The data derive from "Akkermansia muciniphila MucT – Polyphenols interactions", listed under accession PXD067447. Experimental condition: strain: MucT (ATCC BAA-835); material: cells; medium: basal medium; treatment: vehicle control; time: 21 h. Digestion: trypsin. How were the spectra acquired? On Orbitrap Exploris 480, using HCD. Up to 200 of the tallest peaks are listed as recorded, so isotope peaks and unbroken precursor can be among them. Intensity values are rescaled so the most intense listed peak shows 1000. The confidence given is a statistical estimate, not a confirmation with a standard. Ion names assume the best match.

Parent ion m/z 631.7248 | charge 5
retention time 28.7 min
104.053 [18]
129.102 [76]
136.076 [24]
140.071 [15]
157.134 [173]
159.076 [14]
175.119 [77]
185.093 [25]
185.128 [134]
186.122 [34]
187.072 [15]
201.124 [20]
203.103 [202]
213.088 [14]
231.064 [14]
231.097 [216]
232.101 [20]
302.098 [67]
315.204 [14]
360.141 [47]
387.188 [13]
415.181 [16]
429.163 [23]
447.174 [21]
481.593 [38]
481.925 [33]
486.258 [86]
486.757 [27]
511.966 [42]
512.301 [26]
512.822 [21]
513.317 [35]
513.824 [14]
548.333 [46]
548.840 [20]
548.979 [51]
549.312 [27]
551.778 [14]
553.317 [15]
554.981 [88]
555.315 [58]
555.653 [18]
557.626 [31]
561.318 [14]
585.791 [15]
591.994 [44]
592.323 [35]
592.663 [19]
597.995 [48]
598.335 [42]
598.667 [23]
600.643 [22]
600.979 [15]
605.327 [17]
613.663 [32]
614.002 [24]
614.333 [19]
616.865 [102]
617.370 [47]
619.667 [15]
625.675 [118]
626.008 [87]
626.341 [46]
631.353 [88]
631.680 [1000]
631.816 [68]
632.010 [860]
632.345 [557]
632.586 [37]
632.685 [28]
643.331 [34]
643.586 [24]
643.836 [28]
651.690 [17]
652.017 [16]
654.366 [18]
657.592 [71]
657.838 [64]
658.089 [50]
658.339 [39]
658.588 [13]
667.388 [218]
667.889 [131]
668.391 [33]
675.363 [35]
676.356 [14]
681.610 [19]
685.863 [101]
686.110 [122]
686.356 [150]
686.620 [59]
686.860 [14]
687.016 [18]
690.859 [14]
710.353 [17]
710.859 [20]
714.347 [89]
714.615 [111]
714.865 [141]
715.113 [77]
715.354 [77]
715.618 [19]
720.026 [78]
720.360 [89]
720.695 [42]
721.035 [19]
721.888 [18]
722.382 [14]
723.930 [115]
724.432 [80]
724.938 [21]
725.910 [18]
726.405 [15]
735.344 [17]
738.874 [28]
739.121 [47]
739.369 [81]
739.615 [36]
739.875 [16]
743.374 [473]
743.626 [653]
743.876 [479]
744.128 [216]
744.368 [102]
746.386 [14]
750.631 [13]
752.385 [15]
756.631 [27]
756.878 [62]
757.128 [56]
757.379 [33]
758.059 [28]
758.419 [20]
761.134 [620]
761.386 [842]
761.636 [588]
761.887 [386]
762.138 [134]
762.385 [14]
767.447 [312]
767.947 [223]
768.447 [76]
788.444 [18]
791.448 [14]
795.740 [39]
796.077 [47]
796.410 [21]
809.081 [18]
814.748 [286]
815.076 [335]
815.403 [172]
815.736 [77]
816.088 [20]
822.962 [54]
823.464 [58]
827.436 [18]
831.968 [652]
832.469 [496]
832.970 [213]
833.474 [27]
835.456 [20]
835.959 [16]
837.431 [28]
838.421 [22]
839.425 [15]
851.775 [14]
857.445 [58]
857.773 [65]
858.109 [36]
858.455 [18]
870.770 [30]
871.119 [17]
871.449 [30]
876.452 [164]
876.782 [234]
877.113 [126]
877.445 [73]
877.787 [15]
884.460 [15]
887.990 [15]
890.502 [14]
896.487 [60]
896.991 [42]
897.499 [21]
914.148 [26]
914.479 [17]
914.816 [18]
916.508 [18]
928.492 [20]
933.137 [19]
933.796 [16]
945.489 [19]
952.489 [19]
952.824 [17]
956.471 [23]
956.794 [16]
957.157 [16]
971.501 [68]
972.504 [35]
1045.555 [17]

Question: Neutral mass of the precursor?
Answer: With 1.00728 as the proton mass, (m/z − 1.00728) × 5 = 3153.588 Da.

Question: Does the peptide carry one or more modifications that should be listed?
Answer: Modifications to report: none.

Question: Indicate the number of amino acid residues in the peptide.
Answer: Residue count: 28.

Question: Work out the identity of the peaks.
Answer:
mz,ion
815.08,y_21^3 isotope
814.75,y_21^3
876.78,y_23^3 isotope
157.13,a_2
815.40,y_21^3 2nd isotope
876.45,y_23^3
686.36,y_17^3
185.13,b_2
877.11,y_23^3 2nd isotope
720.36,y_18^3 isotope
720.03,y_18^3
175.12,y_1
815.74,y_21^3 3rd isotope
877.45,y_23^3 3rd isotope
857.77,y_22^3 isotope
857.45,y_22^3
796.08,y_20^3 isotope
720.70,y_18^3 2nd isotope
795.74,y_20^3
481.59,y_12^3
858.11,y_22^3 2nd isotope
481.93,y_12^3 isotope
557.63,y_14^3
914.15,y_24^3
956.47,y_16-NH3^2
600.64,y_15^3
796.41,y_20^3 2nd isotope
945.49,y_8
721.04,y_18^3 3rd isotope
952.49,y_25^3
827.44,y_14-NH3^2
914.82,y_24^3 2nd isotope
104.05,imm M
721.89,y_12^2
735.34,y_6
952.82,y_25^3 isotope
914.48,y_24^3 isotope
415.18,b_4
600.98,y_15^3 isotope
884.46,b_9
752.39,b_8-H2O
387.19,a_4

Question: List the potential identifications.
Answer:
1) IADDLGKGNITQEELDRARNPILNSMDR [confident, 99%]
Apparently also in the isolation window: AFEQLNMGVVR (2+, m/z 632.33): y_5 561.32, y_6 675.36, y_7 788.44, y_8 916.51, y_9 1045.56